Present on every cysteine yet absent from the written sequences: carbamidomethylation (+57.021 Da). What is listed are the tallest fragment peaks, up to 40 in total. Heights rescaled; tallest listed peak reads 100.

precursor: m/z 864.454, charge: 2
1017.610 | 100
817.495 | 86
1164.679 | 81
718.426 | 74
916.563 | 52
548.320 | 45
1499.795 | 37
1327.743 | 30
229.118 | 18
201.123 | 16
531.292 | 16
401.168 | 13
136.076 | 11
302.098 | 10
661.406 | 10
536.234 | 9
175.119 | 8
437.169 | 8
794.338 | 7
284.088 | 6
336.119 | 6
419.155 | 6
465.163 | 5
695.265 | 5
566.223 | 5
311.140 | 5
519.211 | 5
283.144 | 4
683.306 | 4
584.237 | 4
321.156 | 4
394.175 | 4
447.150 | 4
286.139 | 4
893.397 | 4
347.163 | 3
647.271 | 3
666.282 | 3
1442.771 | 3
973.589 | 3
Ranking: {"VEGDYFTVVGLPLYR": "near certain, 99%"}
Modifications: none | Calculated mass: 1726.8930 Da | Bonds covered: 11 of 14 | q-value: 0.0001
Fragment annotation: 1017.610 is y(9) | 817.495 is y(7) | 1164.679 is y(10) | 718.426 is y(6) | 916.563 is y(8) | 548.320 is y(4) | 1499.795 is y(13) | 1327.743 is y(11) | 229.118 is b(2) | 201.123 is a(2) | 531.292 is y(4)-NH3 | 401.168 is b(4) | 136.076 is immonium Y | 302.098 is int. EGD | 661.406 is y(5) | 175.119 is y(1) | 794.338 is b(7)-H2O | 284.088 is int. EGD-H2O | 336.119 is int. GDY | 465.163 is int. EGDY | 311.140 is int. YF | 283.144 is int. YF-CO | 321.156 is y(2)-NH3 | 286.139 is b(3) | 893.397 is b(8)-H2O | 1442.771 is y(12)

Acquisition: The study covers Spodoptera frugiperda and Trichoplusia ni. Experimental condition: strain: High Five; material: cells; extract: tryptic peptides, high pH reversed-phase prefractionated; method: MaxQuant Andromeda peak list, HCD FTMS. Proteins were proteolysed with trypsin. Note that fragments of known charge are reported as if singly charged.